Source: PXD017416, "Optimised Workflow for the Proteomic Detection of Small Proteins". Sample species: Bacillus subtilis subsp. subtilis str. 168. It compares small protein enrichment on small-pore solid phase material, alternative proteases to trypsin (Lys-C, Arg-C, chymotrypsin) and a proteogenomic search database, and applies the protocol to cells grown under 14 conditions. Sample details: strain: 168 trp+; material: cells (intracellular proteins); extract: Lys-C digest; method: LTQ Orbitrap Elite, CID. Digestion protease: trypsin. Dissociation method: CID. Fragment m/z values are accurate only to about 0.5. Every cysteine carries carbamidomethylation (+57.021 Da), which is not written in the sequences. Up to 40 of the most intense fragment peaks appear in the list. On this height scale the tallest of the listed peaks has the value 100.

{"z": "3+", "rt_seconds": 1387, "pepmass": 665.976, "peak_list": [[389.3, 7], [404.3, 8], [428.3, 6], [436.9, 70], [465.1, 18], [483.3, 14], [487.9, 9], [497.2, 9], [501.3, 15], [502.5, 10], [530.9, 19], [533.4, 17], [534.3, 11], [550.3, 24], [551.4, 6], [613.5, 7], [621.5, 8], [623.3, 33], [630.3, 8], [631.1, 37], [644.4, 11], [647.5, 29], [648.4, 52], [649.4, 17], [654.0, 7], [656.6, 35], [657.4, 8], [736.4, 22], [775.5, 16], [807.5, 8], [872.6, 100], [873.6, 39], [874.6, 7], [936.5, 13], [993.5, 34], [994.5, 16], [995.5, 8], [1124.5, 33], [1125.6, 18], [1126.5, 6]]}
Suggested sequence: ERDYGDAEGMPLEERTK (confidence 99%)
Modified residues: none
Chemical formula: C82H130N24O32S
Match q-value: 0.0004
Neutral mass: 1994.906 Da
Residues the ladder does not order: R2-G5, L12-E13, R15-K17
Matched peaks: 404.3: y3+; 436.9: y7++; 497.2: b9++; 530.9: y9++; 533.4: y4+; 621.5: b5+; 623.3: y16+++; 631.1: y11++; 644.4: y5-H2O+; 736.4: b6+; 775.5: y6+; 807.5: b7+; 872.6: y7+; 873.6: y7+ isotope; 936.5: b8+; 993.5: b9+; 994.5: b9+ isotope; 1124.5: b10+; 1125.6: b10+ isotope